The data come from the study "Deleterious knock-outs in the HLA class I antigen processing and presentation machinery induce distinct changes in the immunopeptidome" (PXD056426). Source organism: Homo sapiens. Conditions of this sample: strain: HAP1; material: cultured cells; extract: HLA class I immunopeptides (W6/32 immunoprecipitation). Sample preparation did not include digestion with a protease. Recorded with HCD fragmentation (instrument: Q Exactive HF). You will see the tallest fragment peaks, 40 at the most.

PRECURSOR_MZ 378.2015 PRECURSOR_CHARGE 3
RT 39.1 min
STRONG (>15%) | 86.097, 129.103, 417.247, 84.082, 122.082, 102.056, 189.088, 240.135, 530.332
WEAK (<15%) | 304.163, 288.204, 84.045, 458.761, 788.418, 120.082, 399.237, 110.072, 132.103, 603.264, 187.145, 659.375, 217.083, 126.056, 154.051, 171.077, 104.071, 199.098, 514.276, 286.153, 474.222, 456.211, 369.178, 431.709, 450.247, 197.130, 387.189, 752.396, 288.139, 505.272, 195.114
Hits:
  SEKEEIERL (confidence 99%)
Modified residues: none
Elemental formula: C47H81N13O19
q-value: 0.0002
From protein: RalA-binding protein 1 (RALBP1, Q15311)
Peak annotations:
84.045  imm(E-H2O)
84.082  imm(K-NH3)
86.097  imm(L/I)
102.056  imm(E)
132.103  y1
189.088  a2
217.083  b2
286.153  internal ER
288.204  y2
369.178  internal EKE-H2O
387.189  internal EKE
399.237  y3-H2O
417.247  y3
450.247  y7-NH3++
456.211  b4-H2O
458.761  y7++
474.222  b4
514.276  y8-H2O++
530.332  y4
603.264  b5
659.375  y5
788.418  y6